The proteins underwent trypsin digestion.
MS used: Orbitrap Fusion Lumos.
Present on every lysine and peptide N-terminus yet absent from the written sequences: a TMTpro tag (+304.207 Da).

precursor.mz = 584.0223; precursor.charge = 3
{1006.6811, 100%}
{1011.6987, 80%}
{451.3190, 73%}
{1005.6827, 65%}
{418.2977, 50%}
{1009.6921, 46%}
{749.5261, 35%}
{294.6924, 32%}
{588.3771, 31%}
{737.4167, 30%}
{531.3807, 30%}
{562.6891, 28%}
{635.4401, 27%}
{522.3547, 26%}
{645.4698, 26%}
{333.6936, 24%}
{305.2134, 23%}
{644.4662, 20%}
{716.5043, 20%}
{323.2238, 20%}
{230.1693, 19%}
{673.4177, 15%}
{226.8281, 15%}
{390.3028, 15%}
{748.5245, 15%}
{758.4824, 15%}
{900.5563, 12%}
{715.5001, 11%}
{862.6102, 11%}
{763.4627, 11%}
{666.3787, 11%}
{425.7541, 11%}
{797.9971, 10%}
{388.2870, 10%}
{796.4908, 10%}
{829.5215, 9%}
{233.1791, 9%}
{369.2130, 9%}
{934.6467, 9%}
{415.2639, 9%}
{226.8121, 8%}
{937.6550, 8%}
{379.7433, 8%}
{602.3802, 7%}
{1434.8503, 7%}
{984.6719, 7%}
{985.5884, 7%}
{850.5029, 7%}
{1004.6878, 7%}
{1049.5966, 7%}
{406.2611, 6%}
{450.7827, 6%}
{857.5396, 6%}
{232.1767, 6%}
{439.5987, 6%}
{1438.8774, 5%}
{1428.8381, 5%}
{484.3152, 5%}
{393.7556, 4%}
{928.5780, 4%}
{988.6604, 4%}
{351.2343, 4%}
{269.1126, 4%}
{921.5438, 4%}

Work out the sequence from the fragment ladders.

The precursor appears at m/z 584.0223 with charge 3+; its neutral mass is 1749.045 Da.

y ladder as read from the C-terminus, with water plus a proton (19.018) as the base:
y1 451.3190: +432.3012 = K(+304.21)
y2 588.3771: +137.0581 = H
y4 758.4824: +170.1053 = a gap, perhaps A + V, or G + L/I
y5 829.5215: +71.0391 = A
y6 900.5563: +71.0348 = A
How far from the last y ion to MH+? 849.50 = an unread stretch

Take a proton (1.007) as the start and read the b series from the N-terminus:
b1 406.2611: +405.2538 = T with the terminal +304.21
b3 666.3787: +260.1176 = a gap, perhaps L/I + M(+15.99), or P + Y
b4 737.4167: +71.0380 = A
b5 850.5029: +113.0862 = L/I
b6 921.5438: +71.0409 = A
b 1049.5966: +128.0528 = a gap, perhaps Q, or A + G
Final b -> MH+ less water: 682.45 = an unread stretch

Across the two ladders, b 1049.5966 to the complement of y 758.4824: 57.02 = G
Across the two ladders, b 1049.5966 to the complement of y 588.3771: 113.09 = L/I

These singly charged ions give only part of the sequence: T<260.1176>ALAAGLHK. Each L may be isoleucine.

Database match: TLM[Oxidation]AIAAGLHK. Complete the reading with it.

260.1176: LM[Oxidation], 260.119 by calculation
Its calculated mass is 1749.047 Da, and the precursor gives 1749.045.

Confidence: very high
Peak assignments: y1 = 451.3190, y2 = 588.3771, y2++ = 294.6924, y3++ = 351.2343, y4 = 758.4824, y4++ = 379.7433, y5 = 829.5215, y5++ = 415.2639, y6 = 900.5563, y6++ = 450.7827, b1 = 406.2611, b3 = 666.3787, b4 = 737.4167, b5 = 850.5029, b6 = 921.5438, b8 = 1049.5966, b3-CH4SO = 602.3802, b4-CH4SO = 673.4177, b6-CH4SO = 857.5396, b7-CH4SO = 928.5780, precursor-CH4SO+++ = 562.6891, tag ion = 305.2134